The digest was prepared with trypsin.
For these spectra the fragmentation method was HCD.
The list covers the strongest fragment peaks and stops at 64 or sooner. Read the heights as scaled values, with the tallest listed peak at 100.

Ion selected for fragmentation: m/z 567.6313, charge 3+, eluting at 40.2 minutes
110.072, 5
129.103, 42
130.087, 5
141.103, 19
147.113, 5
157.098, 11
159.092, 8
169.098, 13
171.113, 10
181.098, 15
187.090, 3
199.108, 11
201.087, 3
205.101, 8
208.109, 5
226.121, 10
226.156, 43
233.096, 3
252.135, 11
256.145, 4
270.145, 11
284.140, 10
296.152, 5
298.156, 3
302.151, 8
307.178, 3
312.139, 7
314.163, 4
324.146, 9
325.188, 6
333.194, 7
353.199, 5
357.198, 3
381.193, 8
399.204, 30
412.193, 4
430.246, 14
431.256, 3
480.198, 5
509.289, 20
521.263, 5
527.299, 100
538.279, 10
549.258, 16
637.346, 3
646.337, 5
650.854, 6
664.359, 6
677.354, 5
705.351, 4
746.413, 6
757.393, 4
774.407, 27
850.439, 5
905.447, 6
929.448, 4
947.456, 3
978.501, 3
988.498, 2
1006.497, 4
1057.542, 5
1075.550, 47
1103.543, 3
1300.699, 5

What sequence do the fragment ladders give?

The neutral mass calculated from the precursor m/z 567.6313 and charge 3+ is 1699.872 Da.

With water plus a proton (19.018) as the starting point, the y ladder from the C-terminus reads:
y1 147.113: +128.095 = K
y2 333.194: +186.081 = W
y3 430.246: +97.052 = P
y4 527.299: +97.053 = P
y5 664.359: +137.060 = H
y6 850.439: +186.080 = W
y7 978.501: +128.062 = Q
y8 1075.550: +97.049 = P
y10 1300.699: +225.149 = a gap that may be K + P (this step gives no order)
Delta (MH+ - last y): 400.18 = an unresolved gap

In the b series, reading runs from the N-terminus and begins at a proton (1.007):
b2 169.098: +168.091 = a gap that may be A + P (this step gives no order)
b3 270.145: +101.047 = T

The complement of y 1300.699 lies 131.04 from b 270.145: M

Together the steps give [gap 168.091]TM[gap 225.149]PQWHPPWK, with each open stretch written as its mass.

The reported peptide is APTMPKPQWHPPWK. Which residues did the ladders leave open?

AP weighs 168.090, for the gap of 168.091.
PK weighs 225.148, for the gap of 225.149.
The whole peptide comes to 1699.866 Da, against 1699.872 measured.

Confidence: 99%
Marked peaks: 527.299 y4 | 1075.550 y8 | 226.156 internal PK | 129.103 y1-H2O | 774.407 internal PKPQWH | 509.289 y4-H2O | 141.103 a2 | 549.258 internal PQWH | 181.098 internal PT-H2O | 430.246 y3 | 169.098 b2 | 199.108 internal PT | 270.145 b3 | 252.135 b3-H2O | 226.121 internal PQ | 284.140 internal PW | 538.279 y8++ | 171.113 internal PT-CO | 324.146 internal WH | 381.193 internal PPW | 205.101 internal TM-CO | 159.092 immonium W | 333.194 y2 | 650.854 y10++ | 664.359 y5 | 147.113 y1 | 130.087 y1-NH3 | 296.152 internal WH-CO | 850.439 y6 | 1300.699 y10 | 110.072 immonium H | 256.145 internal PW-CO | 637.346 internal PKPQW | 357.198 internal MPK | 233.096 internal TM | 978.501 y7